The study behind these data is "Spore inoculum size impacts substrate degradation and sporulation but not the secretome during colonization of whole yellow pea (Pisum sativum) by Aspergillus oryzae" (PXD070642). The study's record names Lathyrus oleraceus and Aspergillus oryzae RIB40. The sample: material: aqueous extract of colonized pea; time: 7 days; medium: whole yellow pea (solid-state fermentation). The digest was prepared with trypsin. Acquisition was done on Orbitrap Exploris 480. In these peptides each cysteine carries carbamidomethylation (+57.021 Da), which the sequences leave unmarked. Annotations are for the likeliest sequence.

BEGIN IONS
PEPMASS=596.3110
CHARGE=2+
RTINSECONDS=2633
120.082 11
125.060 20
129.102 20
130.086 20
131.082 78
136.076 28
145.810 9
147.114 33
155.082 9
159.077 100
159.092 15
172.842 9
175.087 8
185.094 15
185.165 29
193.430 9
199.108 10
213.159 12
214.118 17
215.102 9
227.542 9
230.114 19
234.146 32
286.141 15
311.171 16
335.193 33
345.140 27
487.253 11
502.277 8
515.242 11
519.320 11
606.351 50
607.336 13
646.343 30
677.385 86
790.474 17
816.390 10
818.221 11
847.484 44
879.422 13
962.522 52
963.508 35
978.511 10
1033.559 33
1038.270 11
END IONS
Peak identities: 147.114 [y_1] | 234.146 [y_2] | 335.193 [y_3] | 519.320 [y_5] | 606.351 [y_6] | 677.385 [y_7] | 790.474 [y_8] | 847.484 [y_9] | 962.522 [y_10] | 1033.559 [y_11] | 159.077 [b_2] | 230.114 [b_3] | 345.140 [b_4] | 515.242 [b_6] | 129.102 [y_1-H2O] | 130.086 [y_1-NH3] | 131.082 [a_2] | 487.253 [a_6] | 286.141 [internal DGL]
Peptide matches: {"SAADGLASAITSK": "99%"}
Precursor error: -5.7 ppm; Intensity explained: 65%; Bonds covered: 10 of 12; Protein: Cell wall mannoprotein 1 (AO090011000119, Q2U193); Taxon: Aspergillus oryzae